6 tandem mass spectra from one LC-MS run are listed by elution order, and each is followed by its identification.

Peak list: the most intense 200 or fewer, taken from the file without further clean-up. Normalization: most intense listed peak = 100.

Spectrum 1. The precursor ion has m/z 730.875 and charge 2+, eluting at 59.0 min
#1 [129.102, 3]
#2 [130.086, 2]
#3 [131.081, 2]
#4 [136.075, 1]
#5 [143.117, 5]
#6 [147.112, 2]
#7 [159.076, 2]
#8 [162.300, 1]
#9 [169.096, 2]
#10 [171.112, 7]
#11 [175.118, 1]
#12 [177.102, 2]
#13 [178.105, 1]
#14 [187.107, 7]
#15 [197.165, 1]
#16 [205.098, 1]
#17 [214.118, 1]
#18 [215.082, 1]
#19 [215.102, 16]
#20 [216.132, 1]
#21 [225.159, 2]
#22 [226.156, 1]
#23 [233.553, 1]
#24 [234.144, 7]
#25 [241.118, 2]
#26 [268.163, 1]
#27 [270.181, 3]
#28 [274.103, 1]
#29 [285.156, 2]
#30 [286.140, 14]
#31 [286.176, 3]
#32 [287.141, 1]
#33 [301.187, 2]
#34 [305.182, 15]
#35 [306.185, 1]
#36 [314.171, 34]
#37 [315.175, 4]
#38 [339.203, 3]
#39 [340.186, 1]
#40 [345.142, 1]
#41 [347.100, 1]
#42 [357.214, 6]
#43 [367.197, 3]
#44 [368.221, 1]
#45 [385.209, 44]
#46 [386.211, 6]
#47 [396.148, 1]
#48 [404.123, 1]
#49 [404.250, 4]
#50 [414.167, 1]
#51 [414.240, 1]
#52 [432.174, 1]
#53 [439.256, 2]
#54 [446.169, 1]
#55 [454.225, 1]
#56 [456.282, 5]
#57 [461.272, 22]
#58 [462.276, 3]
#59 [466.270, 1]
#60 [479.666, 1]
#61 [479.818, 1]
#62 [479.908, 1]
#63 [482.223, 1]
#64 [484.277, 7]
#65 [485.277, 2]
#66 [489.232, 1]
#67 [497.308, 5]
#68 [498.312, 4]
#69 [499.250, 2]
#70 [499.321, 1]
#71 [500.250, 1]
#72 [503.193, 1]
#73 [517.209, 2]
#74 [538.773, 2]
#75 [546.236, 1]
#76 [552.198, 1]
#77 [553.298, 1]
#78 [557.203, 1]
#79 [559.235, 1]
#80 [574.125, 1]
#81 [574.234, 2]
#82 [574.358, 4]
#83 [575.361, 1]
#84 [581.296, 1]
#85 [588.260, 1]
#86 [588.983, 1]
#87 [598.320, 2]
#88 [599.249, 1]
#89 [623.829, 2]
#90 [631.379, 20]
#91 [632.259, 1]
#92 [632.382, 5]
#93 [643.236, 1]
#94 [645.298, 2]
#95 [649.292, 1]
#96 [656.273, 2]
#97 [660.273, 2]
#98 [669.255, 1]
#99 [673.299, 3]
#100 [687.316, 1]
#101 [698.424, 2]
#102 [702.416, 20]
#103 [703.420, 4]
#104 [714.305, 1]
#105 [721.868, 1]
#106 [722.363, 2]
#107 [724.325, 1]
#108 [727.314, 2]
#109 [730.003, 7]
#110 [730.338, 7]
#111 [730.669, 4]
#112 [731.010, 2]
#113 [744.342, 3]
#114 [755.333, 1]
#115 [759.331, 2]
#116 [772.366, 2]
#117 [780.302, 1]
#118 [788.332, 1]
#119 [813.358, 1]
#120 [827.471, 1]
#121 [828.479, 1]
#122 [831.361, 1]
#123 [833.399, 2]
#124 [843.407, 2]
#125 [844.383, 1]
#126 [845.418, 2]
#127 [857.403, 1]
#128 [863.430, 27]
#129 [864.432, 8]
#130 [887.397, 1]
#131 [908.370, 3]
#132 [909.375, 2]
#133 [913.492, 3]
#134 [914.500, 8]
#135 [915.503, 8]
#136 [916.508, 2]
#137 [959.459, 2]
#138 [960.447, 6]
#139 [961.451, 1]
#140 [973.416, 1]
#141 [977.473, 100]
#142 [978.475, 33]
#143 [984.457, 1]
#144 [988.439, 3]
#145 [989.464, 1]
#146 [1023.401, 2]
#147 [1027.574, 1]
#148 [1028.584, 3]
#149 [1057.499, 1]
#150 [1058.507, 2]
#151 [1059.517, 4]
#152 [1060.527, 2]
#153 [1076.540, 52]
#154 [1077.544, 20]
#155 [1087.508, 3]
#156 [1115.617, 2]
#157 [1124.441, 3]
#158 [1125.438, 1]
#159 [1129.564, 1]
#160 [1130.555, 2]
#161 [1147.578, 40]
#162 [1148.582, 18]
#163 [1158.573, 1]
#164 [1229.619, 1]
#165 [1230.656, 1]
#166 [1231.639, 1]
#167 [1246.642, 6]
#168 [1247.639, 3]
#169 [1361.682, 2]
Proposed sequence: VDVAVNC[+58.0055]AGIGVASK
How sure: confident
Modifications: carboxymethylation on C7; Calculated monoisotopic mass: 1459.7341 Da; Explained intensity: 78%
Interpreted peaks: 977.47 y10 | 1076.54 y11 | 385.21 b4 | 1147.58 y12 | 314.17 b3 | 978.48 y10 13C | 863.43 y9 | 461.27 y5 | 702.42 y8 | 1077.54 y11 13C | 631.38 y7 | 1148.58 y12 13C | 215.10 b2 | 305.18 y3 | 286.14 internal-DVA | 864.43 y9 13C | 171.11 internal-VA | 234.14 y2 | 187.11 a2 | 484.28 b5 | 357.21 a4 | 960.45 y10-NH3 | 1246.64 y13 | 386.21 b4 13C | 456.28 a5 | 143.12 internal-VA-CO | 632.38 y7 13C | 574.36 y6 | 1059.52 y11-NH3 | 315.18 b3 13C | 404.25 y4 | 703.42 y8 13C | 270.18 internal-VAV | 286.18 a3 | 367.20 b4-H2O | 462.28 y5 13C | 129.10 y1-H2O | 1247.64 y13 13C | 538.77 y11 2+ | 1130.56 y12-NH3 | 959.46 y10-H2O | 147.11 y1 | 722.36 p-NH3 2+ | 759.33 b7 | 1361.68 y14 | 485.28 b5 13C | 598.32 b6 | 845.42 y9-H2O | 285.16 internal-AVN | 130.09 y1-NH3 | 623.83 y13 2+ | 1060.53 y11-NH3 13C | 887.40 b9 | 306.19 y3 13C | 1057.50 b11 | 1229.62 y13-NH3 | 214.12 internal-VN | 287.14 internal-DVA 13C | 721.87 p-H2O 2+ | 446.17 internal-AVNC[+58.0055] | 404.12 internal-NC[+58.0055]AG | 1129.56 y12-H2O | 581.30 b6-NH3 | 466.27 b5-H2O | 575.36 y6 13C | 347.10 internal-NC[+58.0055]A | 216.13 y2-H2O
Looks chimeric with: SAADSISESIPVGPK [z=2] - 159.08 b2 | 301.19 y3 | 345.14 b4 | 432.17 b5 | 497.31 y5 | 961.45 b10 | 1058.51 b11

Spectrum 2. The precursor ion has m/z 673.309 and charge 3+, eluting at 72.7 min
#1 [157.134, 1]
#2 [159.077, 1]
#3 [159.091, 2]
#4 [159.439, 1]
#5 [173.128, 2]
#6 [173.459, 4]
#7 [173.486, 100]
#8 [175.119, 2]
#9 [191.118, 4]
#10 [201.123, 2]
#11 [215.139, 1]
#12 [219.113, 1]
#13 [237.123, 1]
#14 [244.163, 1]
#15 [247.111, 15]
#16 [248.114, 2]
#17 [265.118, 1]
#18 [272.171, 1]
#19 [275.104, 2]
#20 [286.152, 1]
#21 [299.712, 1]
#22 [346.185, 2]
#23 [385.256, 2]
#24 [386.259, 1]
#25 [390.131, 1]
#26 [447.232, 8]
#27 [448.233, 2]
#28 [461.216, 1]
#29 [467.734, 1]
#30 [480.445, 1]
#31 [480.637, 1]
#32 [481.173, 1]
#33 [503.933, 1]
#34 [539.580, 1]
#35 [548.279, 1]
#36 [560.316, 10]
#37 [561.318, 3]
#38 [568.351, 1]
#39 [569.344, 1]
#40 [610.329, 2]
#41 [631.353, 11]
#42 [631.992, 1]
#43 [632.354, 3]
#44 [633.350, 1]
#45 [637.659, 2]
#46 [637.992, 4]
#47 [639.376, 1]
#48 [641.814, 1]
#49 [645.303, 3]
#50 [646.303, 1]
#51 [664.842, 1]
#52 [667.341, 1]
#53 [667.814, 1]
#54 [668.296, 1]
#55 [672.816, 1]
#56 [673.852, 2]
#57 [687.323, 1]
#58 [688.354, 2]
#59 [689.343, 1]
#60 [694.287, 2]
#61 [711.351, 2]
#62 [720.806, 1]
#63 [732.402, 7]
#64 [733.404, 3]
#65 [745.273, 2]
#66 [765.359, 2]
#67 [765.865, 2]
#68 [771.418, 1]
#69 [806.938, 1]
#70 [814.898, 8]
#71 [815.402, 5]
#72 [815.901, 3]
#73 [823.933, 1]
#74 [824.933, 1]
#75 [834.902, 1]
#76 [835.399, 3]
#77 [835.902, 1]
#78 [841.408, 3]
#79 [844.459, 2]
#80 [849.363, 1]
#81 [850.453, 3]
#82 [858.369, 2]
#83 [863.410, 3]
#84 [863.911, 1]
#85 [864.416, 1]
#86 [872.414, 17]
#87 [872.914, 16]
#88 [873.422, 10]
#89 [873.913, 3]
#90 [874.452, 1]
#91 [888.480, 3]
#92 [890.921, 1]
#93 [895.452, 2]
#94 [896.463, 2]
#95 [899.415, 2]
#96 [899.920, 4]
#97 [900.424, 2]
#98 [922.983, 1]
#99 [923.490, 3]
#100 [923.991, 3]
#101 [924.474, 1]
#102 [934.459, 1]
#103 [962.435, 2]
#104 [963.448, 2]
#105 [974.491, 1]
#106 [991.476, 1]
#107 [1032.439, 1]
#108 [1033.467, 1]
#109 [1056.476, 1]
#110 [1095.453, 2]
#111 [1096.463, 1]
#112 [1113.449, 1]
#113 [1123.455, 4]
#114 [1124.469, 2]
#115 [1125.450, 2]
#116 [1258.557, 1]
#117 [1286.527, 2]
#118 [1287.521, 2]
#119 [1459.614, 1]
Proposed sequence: C[+58.0055]IDVRPGYC[+58.0055]YTALTNGR
How sure: confident
Modifications: carboxymethylation on C1 and carboxymethylation on C9; Calculated monoisotopic mass: 2016.9033 Da; Explained intensity: 42%
Interpreted peaks: 872.41 y15 2+ | 872.91 y15 2+ 13C | 247.11 a2 | 631.35 y6 | 873.42 y15 2+ 13C2 | 560.32 y5 | 447.23 y4 | 814.90 y14 2+ | 732.40 y7 | 815.40 y14 2+ 13C | 1123.46 b9 | 632.35 y6 13C | 815.90 y14 2+ 13C2 | 561.32 y5 13C | 733.40 y7 13C | 645.30 b5 | 863.41 y15-H2O 2+ | 895.45 y8 | 962.44 b8 | 765.36 y13 2+ | 448.23 y4 13C | 248.11 a2 13C | 1286.53 b10 | 346.19 y3 | 765.87 y13 2+ 13C | 175.12 y1 | 1287.52 b10 13C | 1095.45 a9 | 275.10 b2 | 694.29 b11 2+ | 1096.46 a9 13C | 863.91 y15-H2O 2+ 13C | 864.42 y15-H2O 2+ 13C2 | 1258.56 y11-H2O | 390.13 b3 | 646.30 b5 13C | 1056.48 y9 | 720.81 b12-H2O 2+ | 687.32 y12 2+

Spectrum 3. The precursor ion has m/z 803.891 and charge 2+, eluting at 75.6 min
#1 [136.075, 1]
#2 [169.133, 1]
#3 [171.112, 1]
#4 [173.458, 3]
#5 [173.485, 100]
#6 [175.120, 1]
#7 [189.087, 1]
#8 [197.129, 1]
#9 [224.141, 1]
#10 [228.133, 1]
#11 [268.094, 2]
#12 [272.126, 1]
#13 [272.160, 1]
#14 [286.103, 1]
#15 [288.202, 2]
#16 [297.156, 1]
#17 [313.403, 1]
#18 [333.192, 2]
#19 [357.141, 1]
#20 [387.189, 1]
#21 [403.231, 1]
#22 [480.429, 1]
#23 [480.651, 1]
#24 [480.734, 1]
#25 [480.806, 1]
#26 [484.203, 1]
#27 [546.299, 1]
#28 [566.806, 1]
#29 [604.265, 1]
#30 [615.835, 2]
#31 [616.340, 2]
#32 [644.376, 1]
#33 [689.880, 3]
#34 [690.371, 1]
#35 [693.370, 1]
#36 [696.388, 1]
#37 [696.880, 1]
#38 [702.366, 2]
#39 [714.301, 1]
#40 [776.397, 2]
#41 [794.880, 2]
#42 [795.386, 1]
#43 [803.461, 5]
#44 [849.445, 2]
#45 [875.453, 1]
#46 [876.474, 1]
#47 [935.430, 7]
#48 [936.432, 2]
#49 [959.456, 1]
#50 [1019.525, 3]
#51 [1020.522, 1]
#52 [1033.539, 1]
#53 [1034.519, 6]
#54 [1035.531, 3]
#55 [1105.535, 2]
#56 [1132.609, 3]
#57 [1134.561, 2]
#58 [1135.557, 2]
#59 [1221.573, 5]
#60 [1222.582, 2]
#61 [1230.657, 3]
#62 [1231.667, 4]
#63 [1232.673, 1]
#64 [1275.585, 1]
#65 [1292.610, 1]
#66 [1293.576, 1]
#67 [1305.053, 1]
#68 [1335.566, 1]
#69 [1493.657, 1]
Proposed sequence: VGASASDGSVC[+58.0055]VLDLR
How sure: fairly confident
Modifications: carboxymethylation on C11; Calculated monoisotopic mass: 1605.7668 Da; Explained intensity: 14%
Interpreted peaks: 1221.57 y11 | 1019.53 y9 | 794.88 p-H2O 2+ | 1134.56 y10 | 1135.56 y10 13C | 288.20 y2 | 776.40 y6 | 1222.58 y11 13C | 1292.61 y12 | 175.12 y1 | 875.45 y7 | 1020.52 y9 13C | 403.23 y3 | 714.30 b9-H2O | 795.39 p-H2O 2+ 13C | 297.16 b4-H2O | 1275.59 y12-NH3 | 228.13 b3

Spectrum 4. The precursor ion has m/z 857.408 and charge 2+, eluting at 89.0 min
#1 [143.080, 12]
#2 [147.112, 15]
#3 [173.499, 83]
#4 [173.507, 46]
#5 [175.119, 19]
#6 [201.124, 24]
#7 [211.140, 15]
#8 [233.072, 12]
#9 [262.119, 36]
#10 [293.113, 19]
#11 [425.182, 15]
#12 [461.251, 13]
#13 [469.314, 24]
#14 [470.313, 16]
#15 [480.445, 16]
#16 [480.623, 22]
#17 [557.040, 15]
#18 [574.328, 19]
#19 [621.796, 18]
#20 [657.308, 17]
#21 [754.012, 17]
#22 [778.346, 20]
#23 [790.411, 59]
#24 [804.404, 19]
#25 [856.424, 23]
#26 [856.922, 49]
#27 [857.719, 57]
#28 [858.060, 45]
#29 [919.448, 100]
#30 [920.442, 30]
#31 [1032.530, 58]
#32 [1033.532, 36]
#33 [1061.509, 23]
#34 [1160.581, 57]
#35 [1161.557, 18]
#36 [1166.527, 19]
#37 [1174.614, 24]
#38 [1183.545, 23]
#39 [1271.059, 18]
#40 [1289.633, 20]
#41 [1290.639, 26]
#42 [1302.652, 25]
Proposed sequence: FNYEQLETDLQASR
How sure: confident
Modifications: none; Calculated monoisotopic mass: 1712.8006 Da; Explained intensity: 41%
Interpreted peaks: 919.45 y8 | 790.41 y7 | 1032.53 y9 | 1160.58 y10 | 262.12 b2 | 1033.53 y9 13C | 1290.64 y11 13C | 778.35 b6-NH3 | 1289.63 y11 | 574.33 y5 | 293.11 internal-YE | 175.12 y1 | 425.18 b3 | 461.25 y4

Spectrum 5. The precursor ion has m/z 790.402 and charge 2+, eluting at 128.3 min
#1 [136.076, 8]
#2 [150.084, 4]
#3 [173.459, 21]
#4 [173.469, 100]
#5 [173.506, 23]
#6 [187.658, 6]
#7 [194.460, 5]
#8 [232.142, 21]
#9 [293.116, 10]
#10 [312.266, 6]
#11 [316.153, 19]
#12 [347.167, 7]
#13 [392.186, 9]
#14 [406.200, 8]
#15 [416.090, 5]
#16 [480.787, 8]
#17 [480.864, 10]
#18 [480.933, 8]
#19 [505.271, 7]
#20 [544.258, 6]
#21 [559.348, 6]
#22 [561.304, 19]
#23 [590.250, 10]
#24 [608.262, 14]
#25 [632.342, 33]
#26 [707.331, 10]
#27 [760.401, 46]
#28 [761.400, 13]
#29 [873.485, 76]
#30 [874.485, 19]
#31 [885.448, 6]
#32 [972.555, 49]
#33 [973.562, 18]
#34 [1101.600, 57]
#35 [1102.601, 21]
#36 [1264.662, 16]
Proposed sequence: SDLYEVIQATLDGR
How sure: confident
Modifications: none; Calculated monoisotopic mass: 1578.7890 Da; Explained intensity: 70%
Interpreted peaks: 873.49 y8 | 1101.60 y10 | 972.56 y9 | 760.40 y7 | 632.34 y6 | 232.14 y2 | 1102.60 y10 13C | 316.15 b3 | 561.30 y5 | 874.49 y8 13C | 973.56 y9 13C | 1264.66 y11 | 608.26 b5 | 761.40 y7 13C | 707.33 b6 | 293.12 internal-YE | 590.25 b5-H2O | 392.19 internal-DLY | 406.20 internal-LYE | 136.08 imm(Y) | 505.27 internal-LYEV | 347.17 y3

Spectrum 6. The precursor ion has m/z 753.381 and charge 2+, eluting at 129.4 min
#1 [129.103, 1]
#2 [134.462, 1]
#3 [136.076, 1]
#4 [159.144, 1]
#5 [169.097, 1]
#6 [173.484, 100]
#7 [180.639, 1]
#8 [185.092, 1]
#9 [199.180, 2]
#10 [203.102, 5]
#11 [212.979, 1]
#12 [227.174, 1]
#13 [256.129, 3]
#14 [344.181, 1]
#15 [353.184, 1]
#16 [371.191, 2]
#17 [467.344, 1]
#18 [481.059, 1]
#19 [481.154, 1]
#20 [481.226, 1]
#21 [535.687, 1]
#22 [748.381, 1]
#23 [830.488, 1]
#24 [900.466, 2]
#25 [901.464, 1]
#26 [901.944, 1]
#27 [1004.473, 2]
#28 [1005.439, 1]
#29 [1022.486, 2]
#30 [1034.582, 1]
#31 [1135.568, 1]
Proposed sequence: LITSFGELC[+58.0055]LPASP
How sure: fairly confident
Modifications: carboxymethylation on C9; Calculated monoisotopic mass: 1504.7483 Da; Explained intensity: 14%
Interpreted peaks: 203.10 y2 | 256.13 y3-H2O | 371.19 y4 | 1022.49 b9 | 199.18 a2 | 1004.47 b9-H2O | 227.17 b2 | 185.09 y2-H2O | 748.38 b7 | 1135.57 b10 | 353.18 y4-H2O

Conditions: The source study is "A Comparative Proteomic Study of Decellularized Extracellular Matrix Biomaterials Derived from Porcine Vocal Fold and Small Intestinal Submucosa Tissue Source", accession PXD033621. The origin of the sample is Sus scrofa. The study compares the proteomes of decellularized extracellular matrix (dECM) biomaterials from two porcine tissue sources. Native vocal fold tissue, vocal fold dECM, and a commercial small intestinal submucosa dECM were each analysed in six runs. The sample: material: vocal fold; treatment: decellularized. Proteins were digested with trypsin. Which instrument? Orbitrap Fusion.